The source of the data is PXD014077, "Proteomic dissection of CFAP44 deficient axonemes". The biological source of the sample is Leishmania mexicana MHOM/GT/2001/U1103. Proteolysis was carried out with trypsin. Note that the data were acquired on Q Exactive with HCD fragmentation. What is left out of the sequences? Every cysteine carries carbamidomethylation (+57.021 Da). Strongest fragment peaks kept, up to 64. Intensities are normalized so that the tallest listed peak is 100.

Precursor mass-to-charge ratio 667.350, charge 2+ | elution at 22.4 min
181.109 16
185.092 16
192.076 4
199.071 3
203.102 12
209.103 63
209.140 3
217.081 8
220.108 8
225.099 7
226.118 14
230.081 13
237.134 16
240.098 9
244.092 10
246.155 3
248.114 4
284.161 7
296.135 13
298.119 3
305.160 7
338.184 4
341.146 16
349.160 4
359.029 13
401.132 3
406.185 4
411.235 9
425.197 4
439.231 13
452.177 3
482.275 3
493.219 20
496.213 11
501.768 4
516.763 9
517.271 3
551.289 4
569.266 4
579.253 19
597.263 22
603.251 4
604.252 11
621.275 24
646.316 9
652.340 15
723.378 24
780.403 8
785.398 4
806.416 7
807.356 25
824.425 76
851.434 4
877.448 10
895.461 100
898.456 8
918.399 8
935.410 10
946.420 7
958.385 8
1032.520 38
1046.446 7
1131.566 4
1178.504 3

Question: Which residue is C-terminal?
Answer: Arginine (R).

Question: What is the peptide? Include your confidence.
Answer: TTVHATATTGAFR, high

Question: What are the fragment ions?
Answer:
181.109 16 internal-HA-CO
185.092 16 b2-H2O
192.076 4 ?
199.071 3 ?
203.102 12 b2
209.103 63 internal-HA
209.140 3 internal-VH-CO
217.081 8 ?
220.108 8 ?
225.099 7 ?
226.118 14 ?
230.081 13 ?
237.134 16 internal-VH
240.098 9 ?
244.092 10 ?
246.155 3 ?
248.114 4 ?
284.161 7 b3-H2O
296.135 13 ?
298.119 3 ?
305.160 7 y2-NH3
338.184 4 internal-TVH
341.146 16 ?
349.160 4 ?
359.029 13 ?
401.132 3 ?
406.185 4 ?
411.235 9 a4
425.197 4 ?
439.231 13 b4
452.177 3 ?
482.275 3 ?
493.219 20 ?
496.213 11 ?
501.768 4 ?
516.763 9 y10++
517.271 3 ?
551.289 4 y5
569.266 4 ?
579.253 19 ?
597.263 22 ?
603.251 4 ?
604.252 11 ?
621.275 24 ?
646.316 9 ?
652.340 15 y6
723.378 24 y7
780.403 8 ?
785.398 4 ?
806.416 7 y8-H2O
807.356 25 ?
824.425 76 y8
851.434 4 ?
877.448 10 y9-H2O
895.461 100 y9
898.456 8 ?
918.399 8 ?
935.410 10 ?
946.420 7 ?
958.385 8 ?
1032.520 38 y10
1046.446 7 ?
1131.566 4 ?
1178.504 3 ?

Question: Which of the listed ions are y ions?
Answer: y5, y6, y7, y8, y9 and y10.

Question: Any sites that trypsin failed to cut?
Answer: None present.

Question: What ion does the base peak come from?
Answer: Ion y9 is the peak at m/z 895.461: the last 9 residues (ATATTGAFR), charge 1+.

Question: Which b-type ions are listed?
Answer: b2 and b4.